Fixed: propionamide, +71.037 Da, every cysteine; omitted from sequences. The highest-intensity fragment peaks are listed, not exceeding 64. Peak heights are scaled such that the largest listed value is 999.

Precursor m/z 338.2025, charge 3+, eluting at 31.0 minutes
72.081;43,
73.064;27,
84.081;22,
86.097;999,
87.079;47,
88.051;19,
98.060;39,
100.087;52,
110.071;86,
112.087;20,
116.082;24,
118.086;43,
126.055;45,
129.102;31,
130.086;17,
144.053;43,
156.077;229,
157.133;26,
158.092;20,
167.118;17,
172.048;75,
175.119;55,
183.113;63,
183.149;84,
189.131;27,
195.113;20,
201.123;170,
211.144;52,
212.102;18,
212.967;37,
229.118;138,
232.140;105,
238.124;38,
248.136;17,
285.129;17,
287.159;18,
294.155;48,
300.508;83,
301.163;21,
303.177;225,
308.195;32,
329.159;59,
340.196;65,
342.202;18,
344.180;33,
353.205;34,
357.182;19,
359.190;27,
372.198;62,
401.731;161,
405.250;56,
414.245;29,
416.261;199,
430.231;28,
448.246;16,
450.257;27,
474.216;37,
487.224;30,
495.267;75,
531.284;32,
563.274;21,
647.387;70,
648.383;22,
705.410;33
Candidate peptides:
* IPPPLPNKH (confidence 0.99)
PTMs: none
Chemical formula: C48H77N13O11
Theoretical neutral mass: 1011.5866 Da
Share of listed intensity explained: 50%
Bond coverage: 6 of 8
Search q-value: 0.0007
Observed mass: 1011.586 Da
Order not shown by the fragments: P6-K8
Peak assignments: y1 +H 156.077; y4 +PNK 495.267; y4++ 248.136; y6 +PL 705.410; y6++ 353.205; y7++ +P 401.731; y8++ +P 450.257; y8+++ 300.508; b2 +IP 211.144; b3 +P 308.195; b4 +P 405.250; a2 183.149; internal PP-CO 167.118; internal PP 195.113; internal PN 212.102; internal PNK 340.196; internal PPLPNK 647.387; K-NH3 immonium 84.081; L/I immonium 86.097; H immonium 110.071

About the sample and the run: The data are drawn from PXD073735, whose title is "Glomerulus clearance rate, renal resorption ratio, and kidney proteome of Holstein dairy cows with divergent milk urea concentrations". The sample originates from Bos taurus. Sample details: strain: German Holstein; material: kidney cortex and medulla; medium: total mixed ration, 15% crude protein. Digestion was done with trypsin. Mass spectrometer: Q Exactive HF.